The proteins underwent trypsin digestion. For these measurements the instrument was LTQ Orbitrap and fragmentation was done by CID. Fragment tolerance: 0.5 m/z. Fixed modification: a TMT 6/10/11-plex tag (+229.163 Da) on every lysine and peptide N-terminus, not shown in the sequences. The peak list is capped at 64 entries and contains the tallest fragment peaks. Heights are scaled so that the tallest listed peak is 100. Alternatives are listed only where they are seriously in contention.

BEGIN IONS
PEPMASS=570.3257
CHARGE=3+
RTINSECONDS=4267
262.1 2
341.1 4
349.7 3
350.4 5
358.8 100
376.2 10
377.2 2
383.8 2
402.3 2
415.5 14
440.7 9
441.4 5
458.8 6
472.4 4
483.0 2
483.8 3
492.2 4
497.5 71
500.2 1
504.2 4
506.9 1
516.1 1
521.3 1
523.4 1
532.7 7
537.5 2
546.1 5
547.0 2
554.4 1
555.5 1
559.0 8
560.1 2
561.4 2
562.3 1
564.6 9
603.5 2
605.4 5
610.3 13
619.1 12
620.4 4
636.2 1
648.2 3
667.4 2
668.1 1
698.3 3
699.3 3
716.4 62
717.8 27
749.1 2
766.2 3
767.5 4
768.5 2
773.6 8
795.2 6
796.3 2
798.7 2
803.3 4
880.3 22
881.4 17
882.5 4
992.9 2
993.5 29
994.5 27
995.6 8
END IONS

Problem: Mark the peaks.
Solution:
y1 +K	376.2
y2 +Q	504.2
y4 +PD	716.4
y5++ +L	415.5
y6++ +N	472.4
b4	766.2
b5 +N	880.3
b5++	440.7
b6 +L	993.5
b6++	497.5
y4-H2O	698.3
y4++ or b1	358.8
y3 or b3	619.1
precursor-H2O+++	564.6
y1 iso1	377.2

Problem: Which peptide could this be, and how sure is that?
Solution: EFLFNLPDQK
Confidence: 0.99

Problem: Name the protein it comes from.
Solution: ATPase family AAA domain-containing protein 2B (ATAD2B, Q9ULI0), residues 567 to 576.

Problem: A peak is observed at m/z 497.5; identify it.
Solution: The signal at m/z 497.5 corresponds to b6++, namely the first 6 residues (EFLFNL), charge 2+.